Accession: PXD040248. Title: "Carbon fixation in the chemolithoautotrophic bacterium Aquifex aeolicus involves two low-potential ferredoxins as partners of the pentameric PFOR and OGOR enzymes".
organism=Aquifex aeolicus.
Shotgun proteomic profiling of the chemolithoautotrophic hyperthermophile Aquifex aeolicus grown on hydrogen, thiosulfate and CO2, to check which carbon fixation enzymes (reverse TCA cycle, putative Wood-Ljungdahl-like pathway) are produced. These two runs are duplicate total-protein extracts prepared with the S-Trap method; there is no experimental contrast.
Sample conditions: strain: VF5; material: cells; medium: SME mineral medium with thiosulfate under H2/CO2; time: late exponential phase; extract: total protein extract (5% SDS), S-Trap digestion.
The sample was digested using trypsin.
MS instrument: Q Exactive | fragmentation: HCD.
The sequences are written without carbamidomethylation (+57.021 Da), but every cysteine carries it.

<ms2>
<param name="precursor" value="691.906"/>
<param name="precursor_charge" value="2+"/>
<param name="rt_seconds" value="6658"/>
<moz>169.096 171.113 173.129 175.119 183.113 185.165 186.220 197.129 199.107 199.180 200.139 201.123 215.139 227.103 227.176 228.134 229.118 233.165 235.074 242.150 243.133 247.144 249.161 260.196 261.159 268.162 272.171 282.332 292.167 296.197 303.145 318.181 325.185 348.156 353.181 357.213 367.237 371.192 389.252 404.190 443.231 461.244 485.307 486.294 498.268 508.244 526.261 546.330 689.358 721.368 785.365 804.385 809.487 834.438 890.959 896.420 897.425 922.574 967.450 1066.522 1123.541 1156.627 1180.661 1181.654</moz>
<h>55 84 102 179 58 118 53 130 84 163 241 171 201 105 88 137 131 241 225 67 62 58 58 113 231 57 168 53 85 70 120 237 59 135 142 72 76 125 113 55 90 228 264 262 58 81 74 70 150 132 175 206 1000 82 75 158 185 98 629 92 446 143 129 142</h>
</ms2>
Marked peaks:
260.20	y2 +LK
485.31	y4 +PQ
809.49	y8
922.57	y9 +I
1156.63	y11 +SM(+15.99)
227.18	b2 +LL
461.24	b4 +SM(+15.99)
296.20	b3-18
443.23	b4-18
199.18	a2
228.13	int GVA
325.19	int PGVA
348.16	int LSM(+15.99)
Suggested sequence: LLSM(+15.99)IPGVAPQLK (good)
Elemental formula: C63H111N15O17S
Theoretical neutral mass: 1381.8003 Da
Share of listed intensity explained: 27%
Taxon: Aquifex aeolicus